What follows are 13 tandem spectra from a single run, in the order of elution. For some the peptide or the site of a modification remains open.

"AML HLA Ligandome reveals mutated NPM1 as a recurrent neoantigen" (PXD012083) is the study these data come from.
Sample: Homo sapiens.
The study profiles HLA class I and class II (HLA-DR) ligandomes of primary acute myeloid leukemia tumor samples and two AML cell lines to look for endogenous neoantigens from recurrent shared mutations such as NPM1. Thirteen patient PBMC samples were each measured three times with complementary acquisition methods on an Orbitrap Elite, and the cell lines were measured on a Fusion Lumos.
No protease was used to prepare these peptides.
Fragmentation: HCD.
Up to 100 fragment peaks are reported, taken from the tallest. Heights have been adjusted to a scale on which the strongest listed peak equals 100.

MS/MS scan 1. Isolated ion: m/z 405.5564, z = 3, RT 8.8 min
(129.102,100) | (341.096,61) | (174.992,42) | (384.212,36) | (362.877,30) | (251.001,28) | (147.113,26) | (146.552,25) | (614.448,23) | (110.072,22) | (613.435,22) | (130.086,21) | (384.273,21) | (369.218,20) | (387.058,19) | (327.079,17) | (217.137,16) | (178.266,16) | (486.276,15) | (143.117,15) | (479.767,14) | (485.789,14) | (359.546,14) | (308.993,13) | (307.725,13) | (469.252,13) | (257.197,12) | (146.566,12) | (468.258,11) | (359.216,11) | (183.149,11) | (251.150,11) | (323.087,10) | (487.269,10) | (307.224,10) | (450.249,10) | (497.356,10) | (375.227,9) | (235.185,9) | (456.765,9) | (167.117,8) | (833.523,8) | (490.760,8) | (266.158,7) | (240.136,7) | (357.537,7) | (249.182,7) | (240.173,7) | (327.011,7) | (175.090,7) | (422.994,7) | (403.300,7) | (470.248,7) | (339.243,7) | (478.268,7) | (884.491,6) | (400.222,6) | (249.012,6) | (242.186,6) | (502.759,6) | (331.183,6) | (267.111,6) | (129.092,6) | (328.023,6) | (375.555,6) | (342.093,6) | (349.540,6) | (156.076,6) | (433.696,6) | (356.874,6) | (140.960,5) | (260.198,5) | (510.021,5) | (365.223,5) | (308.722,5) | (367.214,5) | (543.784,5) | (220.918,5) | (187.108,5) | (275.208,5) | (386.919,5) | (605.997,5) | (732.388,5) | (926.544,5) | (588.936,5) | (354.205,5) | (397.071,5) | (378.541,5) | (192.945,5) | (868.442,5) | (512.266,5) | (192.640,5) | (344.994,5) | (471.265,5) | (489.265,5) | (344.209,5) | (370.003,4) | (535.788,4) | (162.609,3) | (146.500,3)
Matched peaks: no assignments
Assignment: not identified

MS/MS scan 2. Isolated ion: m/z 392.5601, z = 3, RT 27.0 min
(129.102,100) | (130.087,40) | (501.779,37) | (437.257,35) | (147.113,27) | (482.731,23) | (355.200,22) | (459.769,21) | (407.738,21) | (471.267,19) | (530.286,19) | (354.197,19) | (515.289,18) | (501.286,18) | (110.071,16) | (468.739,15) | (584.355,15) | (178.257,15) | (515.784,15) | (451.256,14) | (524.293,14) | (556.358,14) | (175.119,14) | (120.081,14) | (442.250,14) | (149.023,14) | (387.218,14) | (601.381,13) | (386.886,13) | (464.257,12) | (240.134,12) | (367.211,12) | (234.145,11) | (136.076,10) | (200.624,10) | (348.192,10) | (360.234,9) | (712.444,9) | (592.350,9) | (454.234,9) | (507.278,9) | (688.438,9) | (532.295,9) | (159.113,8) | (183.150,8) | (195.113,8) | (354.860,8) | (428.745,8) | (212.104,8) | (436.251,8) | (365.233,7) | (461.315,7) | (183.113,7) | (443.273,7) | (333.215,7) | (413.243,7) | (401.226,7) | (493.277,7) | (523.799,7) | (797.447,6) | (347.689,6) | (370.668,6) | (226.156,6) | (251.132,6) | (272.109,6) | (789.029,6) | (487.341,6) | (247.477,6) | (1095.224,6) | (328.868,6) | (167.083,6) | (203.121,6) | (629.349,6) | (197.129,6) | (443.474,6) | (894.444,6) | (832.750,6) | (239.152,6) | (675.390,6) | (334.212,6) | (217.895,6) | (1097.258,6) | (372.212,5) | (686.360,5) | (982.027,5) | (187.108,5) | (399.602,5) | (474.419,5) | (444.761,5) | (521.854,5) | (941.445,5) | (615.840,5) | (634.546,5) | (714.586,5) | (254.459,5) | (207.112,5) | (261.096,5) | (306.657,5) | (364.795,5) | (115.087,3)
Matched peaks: no assignments
Assignment: unidentified

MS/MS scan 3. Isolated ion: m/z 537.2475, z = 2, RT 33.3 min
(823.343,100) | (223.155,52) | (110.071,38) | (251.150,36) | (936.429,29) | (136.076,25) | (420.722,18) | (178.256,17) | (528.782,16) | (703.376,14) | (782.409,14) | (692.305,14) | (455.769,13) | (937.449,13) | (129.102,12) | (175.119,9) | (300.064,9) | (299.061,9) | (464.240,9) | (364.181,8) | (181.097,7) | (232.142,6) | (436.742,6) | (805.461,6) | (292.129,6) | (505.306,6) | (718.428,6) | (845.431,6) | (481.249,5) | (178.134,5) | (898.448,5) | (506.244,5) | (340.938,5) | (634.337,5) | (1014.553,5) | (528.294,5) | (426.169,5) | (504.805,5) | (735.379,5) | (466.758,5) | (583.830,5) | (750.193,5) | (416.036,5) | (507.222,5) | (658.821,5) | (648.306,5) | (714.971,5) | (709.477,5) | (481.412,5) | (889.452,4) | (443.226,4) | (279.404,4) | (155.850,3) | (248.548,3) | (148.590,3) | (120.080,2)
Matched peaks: 175.119 [y1], 506.244 [y4], 692.305 [y6], 823.343 [y7], 936.429 [y8], 251.150 [b2], 364.181 [b3-H2O], 223.155 [a2], 110.071 [immonium H]
Assignment: HIMGEAMER, fairly confident, 95%
Modifications: none

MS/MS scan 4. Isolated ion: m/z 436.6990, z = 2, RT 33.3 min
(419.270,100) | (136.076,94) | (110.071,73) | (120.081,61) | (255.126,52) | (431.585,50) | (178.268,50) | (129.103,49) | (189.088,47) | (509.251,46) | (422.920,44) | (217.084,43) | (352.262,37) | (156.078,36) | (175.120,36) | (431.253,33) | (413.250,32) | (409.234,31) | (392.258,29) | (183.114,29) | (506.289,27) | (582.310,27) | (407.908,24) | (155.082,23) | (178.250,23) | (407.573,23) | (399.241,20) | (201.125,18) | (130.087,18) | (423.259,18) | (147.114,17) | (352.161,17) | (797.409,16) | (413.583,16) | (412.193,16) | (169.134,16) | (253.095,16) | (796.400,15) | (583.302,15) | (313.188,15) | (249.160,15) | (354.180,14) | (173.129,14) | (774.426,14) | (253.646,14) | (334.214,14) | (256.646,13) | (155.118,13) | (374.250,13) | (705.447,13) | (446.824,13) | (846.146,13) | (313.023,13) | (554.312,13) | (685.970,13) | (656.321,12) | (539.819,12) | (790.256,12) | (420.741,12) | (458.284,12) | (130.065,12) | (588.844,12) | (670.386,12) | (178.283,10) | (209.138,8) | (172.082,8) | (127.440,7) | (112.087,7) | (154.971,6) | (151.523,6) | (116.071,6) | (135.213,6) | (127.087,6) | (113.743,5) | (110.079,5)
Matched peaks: 156.078 [y1], 412.193 [y4], 509.251 [y5], 255.126 [y5²⁺], 656.321 [y6], 217.084 [b2], 189.088 [a2], 354.180 [internal PGAQ], 110.071 [immonium H], 120.081 [immonium F]
Assignment: SEFPGAQH, tentative, 60%

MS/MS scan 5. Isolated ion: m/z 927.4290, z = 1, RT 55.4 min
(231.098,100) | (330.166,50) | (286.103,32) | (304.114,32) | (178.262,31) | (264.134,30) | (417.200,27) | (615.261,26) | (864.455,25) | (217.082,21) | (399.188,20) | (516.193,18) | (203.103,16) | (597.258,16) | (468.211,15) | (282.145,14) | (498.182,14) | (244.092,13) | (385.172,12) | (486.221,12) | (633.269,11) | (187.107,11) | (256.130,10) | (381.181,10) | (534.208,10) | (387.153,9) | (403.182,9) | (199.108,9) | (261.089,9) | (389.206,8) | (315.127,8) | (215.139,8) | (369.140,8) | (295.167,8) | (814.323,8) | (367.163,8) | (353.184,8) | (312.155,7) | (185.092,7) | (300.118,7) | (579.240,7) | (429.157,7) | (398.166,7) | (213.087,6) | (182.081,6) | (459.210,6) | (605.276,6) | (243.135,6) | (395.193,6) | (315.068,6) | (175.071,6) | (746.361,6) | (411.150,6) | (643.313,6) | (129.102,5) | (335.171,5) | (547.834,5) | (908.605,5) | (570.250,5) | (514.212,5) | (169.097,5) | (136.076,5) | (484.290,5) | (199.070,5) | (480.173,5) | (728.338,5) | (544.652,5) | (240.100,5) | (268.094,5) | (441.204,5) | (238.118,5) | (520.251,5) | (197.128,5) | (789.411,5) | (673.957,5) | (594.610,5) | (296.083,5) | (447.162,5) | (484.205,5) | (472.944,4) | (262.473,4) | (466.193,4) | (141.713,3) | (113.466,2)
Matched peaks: 182.081 [y1], 295.167 [y2], 231.098 [b2], 330.166 [b3], 417.200 [b4], 633.269 [b6], 746.361 [b7], 399.188 [b4-H2O], 486.221 [b5-H2O], 615.261 [b6-H2O], 728.338 [b7-H2O], 203.103 [a2], 389.206 [a4], 605.276 [a6], 286.103 [internal SSE-H2O], 304.114 [internal SSE], 403.182 [internal EVSS], 136.076 [immonium Y]
Assignment: TEVSSEIY, fairly confident, 90%
Modifications: none

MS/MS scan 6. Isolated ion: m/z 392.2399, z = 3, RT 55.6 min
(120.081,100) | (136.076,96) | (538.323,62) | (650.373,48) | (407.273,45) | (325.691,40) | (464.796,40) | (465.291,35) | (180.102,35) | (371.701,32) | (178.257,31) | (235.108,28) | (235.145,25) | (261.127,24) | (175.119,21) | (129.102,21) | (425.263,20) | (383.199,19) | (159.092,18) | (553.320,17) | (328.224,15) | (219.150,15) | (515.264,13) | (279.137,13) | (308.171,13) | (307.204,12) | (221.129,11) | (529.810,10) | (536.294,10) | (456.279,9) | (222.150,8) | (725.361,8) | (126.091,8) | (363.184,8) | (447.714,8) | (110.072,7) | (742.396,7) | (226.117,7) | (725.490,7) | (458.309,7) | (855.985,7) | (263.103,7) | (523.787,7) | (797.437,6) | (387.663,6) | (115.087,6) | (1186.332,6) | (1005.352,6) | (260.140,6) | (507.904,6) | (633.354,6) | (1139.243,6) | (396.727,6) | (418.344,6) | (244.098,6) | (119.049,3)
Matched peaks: no assignments
Assignment: unknown

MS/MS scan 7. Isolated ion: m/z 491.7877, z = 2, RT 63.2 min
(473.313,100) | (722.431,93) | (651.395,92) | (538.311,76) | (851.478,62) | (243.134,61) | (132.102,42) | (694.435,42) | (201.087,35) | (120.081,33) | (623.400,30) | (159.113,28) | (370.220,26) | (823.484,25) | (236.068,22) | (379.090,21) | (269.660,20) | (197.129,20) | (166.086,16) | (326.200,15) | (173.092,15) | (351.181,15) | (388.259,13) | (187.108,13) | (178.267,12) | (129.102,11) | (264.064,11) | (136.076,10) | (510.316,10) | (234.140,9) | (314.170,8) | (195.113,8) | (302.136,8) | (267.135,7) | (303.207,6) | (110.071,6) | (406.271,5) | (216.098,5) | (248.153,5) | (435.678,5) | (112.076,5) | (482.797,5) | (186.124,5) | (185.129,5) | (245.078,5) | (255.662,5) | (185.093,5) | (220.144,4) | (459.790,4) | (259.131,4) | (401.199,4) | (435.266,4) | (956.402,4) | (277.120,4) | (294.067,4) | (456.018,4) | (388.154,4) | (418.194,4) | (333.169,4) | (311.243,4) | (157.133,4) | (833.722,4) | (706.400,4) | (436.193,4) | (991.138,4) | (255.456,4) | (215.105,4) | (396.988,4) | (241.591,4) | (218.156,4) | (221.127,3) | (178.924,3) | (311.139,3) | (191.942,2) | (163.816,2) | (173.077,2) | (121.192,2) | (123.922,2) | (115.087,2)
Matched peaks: 132.102 [y1], 370.220 [b3], 234.140 [b4²⁺], 538.311 [b5], 269.660 [b5²⁺], 651.395 [b6], 326.200 [b6²⁺], 722.431 [b7], 851.478 [b8], 243.134 [y2-H2O], 314.170 [y3-H2O], 510.316 [a5], 623.400 [a6], 694.435 [a7], 823.484 [a8], 157.133 [internal AL-CO], 173.092 [internal AE-CO], 185.129 [internal AL], 201.087 [internal AE]
Assignment: RVNPALAEL, fairly confident, 90%
Modifications: none

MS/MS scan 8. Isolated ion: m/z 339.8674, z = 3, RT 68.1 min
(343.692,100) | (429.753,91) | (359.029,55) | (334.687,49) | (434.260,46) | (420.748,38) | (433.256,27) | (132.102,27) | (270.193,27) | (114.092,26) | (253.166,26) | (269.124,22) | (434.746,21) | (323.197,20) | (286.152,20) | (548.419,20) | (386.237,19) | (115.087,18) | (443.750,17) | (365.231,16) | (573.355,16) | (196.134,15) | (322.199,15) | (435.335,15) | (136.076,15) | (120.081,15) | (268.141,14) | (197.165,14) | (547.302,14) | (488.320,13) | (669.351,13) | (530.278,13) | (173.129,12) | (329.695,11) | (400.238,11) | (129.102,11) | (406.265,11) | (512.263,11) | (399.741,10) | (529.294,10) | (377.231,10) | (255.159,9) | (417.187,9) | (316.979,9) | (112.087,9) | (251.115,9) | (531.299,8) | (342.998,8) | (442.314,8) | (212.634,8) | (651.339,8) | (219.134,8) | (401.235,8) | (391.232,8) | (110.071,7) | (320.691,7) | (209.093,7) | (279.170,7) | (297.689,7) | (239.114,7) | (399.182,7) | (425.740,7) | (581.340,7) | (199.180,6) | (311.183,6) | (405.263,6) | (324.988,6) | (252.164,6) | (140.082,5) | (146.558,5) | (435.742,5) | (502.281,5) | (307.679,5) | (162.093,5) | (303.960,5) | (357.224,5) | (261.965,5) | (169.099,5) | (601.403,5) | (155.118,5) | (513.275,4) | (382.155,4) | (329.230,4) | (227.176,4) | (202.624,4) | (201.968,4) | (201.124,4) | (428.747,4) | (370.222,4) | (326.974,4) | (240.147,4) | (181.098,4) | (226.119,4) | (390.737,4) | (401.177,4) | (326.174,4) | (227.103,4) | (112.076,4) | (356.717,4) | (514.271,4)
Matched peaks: no assignments
Assignment: no reliable match

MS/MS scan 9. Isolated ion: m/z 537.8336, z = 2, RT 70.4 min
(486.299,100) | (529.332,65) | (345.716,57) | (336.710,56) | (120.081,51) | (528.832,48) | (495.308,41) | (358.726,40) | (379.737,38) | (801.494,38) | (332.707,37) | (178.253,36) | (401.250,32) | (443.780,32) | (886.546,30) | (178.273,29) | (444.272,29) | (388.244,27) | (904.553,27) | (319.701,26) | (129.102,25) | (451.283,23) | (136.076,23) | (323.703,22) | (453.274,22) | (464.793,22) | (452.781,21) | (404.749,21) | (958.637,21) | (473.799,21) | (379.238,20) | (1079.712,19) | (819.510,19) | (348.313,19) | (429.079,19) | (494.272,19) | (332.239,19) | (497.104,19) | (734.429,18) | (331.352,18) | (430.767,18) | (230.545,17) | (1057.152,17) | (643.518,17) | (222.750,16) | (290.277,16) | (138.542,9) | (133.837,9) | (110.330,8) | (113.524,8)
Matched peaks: no assignments
Assignment: not identified

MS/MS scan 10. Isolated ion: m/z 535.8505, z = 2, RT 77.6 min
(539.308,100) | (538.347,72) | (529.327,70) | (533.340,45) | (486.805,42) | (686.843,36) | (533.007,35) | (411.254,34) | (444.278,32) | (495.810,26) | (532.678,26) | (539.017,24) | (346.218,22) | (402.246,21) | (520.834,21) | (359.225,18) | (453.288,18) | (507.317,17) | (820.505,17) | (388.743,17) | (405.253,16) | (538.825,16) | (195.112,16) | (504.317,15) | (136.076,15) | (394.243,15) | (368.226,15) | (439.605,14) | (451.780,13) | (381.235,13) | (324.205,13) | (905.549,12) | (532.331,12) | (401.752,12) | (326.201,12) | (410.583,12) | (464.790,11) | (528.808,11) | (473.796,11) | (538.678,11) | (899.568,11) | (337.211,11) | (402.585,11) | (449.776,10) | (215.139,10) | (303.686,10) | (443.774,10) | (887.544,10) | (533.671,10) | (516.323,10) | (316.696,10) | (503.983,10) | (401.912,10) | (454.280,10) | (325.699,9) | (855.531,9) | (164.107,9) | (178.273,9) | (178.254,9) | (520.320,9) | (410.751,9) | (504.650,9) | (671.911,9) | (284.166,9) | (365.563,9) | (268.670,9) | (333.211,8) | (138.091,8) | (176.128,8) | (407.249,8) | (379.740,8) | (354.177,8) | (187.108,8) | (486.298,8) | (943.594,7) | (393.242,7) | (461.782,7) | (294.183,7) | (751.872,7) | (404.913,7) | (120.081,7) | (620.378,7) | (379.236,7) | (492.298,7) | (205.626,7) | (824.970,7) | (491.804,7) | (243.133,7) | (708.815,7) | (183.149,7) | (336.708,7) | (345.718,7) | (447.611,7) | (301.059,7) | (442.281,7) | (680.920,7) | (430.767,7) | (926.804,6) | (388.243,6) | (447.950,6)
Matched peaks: no assignments
Assignment: unidentified

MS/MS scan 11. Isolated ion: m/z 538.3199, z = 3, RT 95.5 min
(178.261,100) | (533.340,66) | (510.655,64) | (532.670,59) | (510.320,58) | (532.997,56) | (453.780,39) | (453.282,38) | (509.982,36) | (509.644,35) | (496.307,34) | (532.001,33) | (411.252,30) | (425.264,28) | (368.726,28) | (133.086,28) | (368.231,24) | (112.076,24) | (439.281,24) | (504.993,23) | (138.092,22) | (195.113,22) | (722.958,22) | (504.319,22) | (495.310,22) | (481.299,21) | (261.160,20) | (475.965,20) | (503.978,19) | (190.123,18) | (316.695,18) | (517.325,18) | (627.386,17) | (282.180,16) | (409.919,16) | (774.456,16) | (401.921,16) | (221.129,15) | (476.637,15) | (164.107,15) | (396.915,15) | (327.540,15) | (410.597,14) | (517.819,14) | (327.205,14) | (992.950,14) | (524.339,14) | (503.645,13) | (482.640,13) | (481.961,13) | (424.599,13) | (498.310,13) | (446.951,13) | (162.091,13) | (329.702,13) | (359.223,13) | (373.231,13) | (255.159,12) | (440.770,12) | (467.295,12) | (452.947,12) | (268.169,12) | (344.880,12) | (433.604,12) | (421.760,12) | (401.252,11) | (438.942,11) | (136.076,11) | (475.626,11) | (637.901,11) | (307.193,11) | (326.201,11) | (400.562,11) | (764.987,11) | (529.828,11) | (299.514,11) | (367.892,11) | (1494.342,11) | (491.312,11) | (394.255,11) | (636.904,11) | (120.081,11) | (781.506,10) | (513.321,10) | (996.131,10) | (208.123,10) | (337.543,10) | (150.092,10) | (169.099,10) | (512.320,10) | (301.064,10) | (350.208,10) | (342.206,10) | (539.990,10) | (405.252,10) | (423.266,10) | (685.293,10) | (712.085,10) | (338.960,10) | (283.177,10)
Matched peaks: no assignments
Assignment: none found

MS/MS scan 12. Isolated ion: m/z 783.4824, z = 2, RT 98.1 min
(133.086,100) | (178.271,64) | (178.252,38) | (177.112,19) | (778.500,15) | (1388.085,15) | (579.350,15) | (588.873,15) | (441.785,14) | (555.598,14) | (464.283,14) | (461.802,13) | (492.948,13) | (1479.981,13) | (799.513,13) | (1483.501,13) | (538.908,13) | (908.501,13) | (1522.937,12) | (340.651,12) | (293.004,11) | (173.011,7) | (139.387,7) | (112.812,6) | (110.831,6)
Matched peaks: no assignments
Assignment: no reliable match

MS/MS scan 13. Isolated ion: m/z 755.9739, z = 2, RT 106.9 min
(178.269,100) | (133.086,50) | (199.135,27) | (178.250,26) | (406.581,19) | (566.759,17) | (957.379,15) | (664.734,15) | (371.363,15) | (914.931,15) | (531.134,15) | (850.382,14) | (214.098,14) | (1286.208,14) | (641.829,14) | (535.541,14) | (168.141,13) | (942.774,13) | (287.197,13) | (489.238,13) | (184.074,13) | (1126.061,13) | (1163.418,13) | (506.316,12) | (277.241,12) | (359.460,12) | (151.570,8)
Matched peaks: no assignments
Assignment: no peptide assigned